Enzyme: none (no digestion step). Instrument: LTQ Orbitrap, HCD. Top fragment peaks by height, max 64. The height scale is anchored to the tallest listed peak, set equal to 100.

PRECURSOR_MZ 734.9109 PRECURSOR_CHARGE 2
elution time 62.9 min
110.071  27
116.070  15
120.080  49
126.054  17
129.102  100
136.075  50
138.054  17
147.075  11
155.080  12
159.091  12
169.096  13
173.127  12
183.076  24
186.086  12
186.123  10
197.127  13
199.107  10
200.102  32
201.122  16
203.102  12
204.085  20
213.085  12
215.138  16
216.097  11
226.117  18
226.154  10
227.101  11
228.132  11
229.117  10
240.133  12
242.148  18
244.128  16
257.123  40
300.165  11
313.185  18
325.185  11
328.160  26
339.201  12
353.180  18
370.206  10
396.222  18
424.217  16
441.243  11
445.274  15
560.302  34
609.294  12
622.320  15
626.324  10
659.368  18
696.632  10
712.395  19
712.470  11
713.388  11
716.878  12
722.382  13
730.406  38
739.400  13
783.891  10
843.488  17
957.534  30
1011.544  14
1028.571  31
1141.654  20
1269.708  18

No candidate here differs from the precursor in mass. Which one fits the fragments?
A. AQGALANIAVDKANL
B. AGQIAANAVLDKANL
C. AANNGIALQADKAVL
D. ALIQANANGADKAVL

Option A. The number of matched b and y ions is 15 for A, 9 for B, 1 for C and 0 for D.

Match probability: 0.99
What each peak is: b3+ = 257.123; y7+ = 730.406; y5+ = 560.302; b2+ = 200.102; y10+ = 1028.571; y9+ = 957.534; b4+ = 328.160; b2-NH3+ = 183.076; y11+ = 1141.654; y7-H2O+ = 712.395; y13+ = 1269.708; internal GALA = 313.185; internal GAL = 242.148; y6+ = 659.368; y8+ = 843.488; b5-NH3+ = 424.217; y4+ = 445.274; y10-NH3+ = 1011.544; b8-NH3+ = 722.382; b8+ = 739.400; b7-NH3+ = 609.294; y2-H2O+ = 228.132; a4+ = 300.165; b5+ = 441.243; y2-NH3+ = 229.117; internal QGAL = 370.206; b7+ = 626.324